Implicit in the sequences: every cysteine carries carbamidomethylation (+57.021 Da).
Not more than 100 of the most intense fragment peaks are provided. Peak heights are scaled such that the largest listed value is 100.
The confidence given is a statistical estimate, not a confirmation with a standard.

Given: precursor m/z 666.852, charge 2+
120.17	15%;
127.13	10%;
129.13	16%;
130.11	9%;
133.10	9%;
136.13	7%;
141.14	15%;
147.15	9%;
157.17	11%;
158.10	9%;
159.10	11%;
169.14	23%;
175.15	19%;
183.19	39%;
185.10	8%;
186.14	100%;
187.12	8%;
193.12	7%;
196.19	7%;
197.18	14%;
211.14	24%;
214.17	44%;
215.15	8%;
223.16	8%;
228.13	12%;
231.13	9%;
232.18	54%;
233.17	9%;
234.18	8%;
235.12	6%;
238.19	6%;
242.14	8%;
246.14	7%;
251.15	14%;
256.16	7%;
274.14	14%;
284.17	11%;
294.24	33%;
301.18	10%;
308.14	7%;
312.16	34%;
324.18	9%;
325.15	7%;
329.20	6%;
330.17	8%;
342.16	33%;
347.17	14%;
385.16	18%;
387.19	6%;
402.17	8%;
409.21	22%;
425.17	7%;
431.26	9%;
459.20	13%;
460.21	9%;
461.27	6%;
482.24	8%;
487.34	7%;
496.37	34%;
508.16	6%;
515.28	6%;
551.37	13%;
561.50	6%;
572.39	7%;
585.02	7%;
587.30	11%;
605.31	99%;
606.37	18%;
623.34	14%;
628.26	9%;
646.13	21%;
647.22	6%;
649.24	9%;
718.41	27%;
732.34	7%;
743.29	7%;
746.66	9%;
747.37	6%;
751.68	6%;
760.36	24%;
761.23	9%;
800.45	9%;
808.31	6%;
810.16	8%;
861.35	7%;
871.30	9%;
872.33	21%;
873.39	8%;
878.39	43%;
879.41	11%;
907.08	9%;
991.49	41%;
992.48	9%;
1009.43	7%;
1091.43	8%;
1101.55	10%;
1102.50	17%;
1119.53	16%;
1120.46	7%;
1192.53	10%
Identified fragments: immonium F 120.17, y1-18 129.13, y1 147.15, a2 186.14, b2-18 196.19, b2 214.17, y2 294.24, b3-18 324.18, b3 342.16, y3 409.21, y8^2+ 496.37, y4 508.16, y5-18 or a5 587.30, y5 605.31, y5 iso1 606.37, y6 718.41, b7-17 808.31, y7-17 861.35, y7 878.39, y7 iso1 879.41, y8 991.49, y8 iso1 992.48, y9-18 1101.55, y9-17 1102.50, y9 1119.53, y9 iso1 1120.46
Top candidate: NVQICLPVDFK
Certainty: 0.99
Modifications: only the fixed ones; Molecular formula: C60H97N15O17S; Explained intensity: 43%; Measured neutral mass: 1331.689 Da; Order taken from the database: N1-V2

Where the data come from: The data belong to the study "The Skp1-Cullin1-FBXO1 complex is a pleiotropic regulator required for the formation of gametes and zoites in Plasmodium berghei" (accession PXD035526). Derived from Plasmodium berghei anka. Recorded for this sample: strain: ANKA; extract: anti-HA co-immunoprecipitation. MS2 resolution: low (0.5 m/z tolerance).